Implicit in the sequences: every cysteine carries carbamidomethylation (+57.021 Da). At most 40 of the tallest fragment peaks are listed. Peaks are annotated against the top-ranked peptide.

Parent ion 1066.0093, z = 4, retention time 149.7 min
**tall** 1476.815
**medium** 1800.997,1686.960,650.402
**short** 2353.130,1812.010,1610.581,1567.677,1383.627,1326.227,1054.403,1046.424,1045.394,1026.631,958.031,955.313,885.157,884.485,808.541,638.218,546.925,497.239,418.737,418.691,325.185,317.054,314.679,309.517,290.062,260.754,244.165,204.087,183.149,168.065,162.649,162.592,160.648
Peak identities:
m/z 244.165: y2+
m/z 1026.631: y9+
m/z 1476.815: y13+
m/z 1686.960: y15+
m/z 1800.997: y16+
m/z 1326.227: y24++
m/z 884.485: y24+++
m/z 638.218: b6+
m/z 955.313: b9+
m/z 1610.581: b15+
m/z 1045.394: b20-NH3++
m/z 325.185: internal INP
Candidates, best first:
1. N[Deamidated]GCSFASDDSDHNTTPDGQVLQINPIPDTHPLLVFVNPK (55%)
Observed mass: 4260.008 Da

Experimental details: This sample is of Carassius carassius origin. Sample details: material: brain; extract: phosphopeptides (TiO2 enrichment). Digestion of the proteins employed trypsin. Instrument used: Q Exactive.